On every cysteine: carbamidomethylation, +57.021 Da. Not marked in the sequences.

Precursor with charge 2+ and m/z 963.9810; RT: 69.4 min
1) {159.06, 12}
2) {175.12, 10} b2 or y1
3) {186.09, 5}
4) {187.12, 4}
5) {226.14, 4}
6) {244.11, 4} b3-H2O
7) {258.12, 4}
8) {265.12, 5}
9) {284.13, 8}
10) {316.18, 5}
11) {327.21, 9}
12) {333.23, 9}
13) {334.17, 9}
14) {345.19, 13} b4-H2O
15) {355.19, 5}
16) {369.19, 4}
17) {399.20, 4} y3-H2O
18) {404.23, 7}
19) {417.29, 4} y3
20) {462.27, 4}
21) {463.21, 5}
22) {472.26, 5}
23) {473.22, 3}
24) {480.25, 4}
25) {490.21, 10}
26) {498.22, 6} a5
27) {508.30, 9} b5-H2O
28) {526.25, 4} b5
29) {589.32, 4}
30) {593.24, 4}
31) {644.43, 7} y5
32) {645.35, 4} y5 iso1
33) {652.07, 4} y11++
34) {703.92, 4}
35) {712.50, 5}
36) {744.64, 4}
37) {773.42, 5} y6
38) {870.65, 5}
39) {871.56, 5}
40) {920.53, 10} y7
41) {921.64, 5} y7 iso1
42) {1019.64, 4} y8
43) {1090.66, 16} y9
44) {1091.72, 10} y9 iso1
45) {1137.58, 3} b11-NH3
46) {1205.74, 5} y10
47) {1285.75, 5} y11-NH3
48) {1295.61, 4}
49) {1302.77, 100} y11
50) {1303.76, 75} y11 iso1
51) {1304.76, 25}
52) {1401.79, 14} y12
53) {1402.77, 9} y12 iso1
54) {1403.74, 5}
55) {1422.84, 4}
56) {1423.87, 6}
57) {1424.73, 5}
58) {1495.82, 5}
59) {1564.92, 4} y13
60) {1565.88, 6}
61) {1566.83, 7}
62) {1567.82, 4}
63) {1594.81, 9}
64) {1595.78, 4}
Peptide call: SSSTYVPDAVFENLIER
How sure: high
Modifications: none; Formula: C85H131N21O30; Theoretical neutral mass: 1925.9371 Da; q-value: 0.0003; Protein match: Paraflagellar rod component (25N14.185, Q586J7); Protein positions: 300-316; Precursor neutral mass: 1925.947 Da; Residues the ladder does not order: S1-T4, N13-L14, I15-R17

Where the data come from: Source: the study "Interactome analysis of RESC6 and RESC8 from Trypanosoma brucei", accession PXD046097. Sample organism: Trypanosoma brucei. Sample conditions: strain: procyclic form 29-13; material: mitochondrial extract; extract: streptavidin pulldown of biotinylated proteins; genotype: RESC8-TurboID, RESC14 RNAi. Digestion protease: trypsin. How were the spectra acquired? On Orbitrap Fusion Lumos, using HCD. Fragment tolerance: 0.5 m/z.